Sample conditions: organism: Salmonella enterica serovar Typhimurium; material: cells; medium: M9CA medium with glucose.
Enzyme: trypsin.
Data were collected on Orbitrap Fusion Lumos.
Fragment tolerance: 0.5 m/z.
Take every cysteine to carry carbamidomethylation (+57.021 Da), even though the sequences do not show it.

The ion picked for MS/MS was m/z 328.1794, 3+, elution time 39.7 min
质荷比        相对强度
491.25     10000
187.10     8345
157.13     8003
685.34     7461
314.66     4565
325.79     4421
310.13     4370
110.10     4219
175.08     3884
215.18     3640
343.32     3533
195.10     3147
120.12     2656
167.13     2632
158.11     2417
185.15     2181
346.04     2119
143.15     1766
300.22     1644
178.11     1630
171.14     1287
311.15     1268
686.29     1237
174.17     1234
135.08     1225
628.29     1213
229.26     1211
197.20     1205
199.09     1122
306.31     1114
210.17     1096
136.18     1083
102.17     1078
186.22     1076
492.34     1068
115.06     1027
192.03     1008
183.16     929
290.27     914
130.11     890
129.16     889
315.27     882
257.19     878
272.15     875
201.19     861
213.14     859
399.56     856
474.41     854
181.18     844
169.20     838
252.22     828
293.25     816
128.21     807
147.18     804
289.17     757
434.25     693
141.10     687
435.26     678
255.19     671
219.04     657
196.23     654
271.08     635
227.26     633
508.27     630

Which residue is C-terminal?
Arginine, i.e. R.

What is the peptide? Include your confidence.
#1 IAIGHGQMR | 99%

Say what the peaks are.
491.25 -> y4, 157.13 -> a2 or y1-H2O, 685.34 -> y6, 314.66 -> y5^2+, 110.10 -> H immonium, 175.08 -> y1, 343.32 -> y6^2+, 167.13 -> b2-H2O, 185.15 -> b2, 178.11 -> b4^2+, 686.29 -> y6 M+1, 628.29 -> y5, 306.31 -> y2, 289.17 -> y2-NH3, 434.25 -> y3